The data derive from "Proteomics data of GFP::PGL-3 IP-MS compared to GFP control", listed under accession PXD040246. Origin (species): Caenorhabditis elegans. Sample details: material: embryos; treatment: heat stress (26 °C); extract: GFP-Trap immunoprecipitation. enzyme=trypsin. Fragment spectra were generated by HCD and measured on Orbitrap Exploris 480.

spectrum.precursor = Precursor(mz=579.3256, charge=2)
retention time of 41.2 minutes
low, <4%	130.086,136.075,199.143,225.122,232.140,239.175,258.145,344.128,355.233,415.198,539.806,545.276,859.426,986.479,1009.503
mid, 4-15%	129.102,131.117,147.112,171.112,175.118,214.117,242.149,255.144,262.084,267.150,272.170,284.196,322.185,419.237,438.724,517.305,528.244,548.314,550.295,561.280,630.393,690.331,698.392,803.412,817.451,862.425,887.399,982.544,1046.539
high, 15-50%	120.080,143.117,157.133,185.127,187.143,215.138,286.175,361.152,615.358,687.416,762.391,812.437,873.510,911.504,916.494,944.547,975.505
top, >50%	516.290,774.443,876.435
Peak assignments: {"y1": 147.112, "y5": 561.280, "y6": 690.331, "y7": 803.412, "y8": 916.494, "b2": 242.149, "b3": 355.233, "y1-H2O": 129.102, "y1-NH3": 130.086, "b2-NH3": 225.122}
Candidate: LQLLEGDELK, very likely, 90%
Mods: none; Chemical formula: C51H88N12O18; Theoretical neutral mass: 1156.6340 Da; Explained intensity: 8%; Bonds covered: 5 of 9; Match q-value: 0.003; Protein match: Large subunit GTPase 1 homolog (C53H9.2, O01826)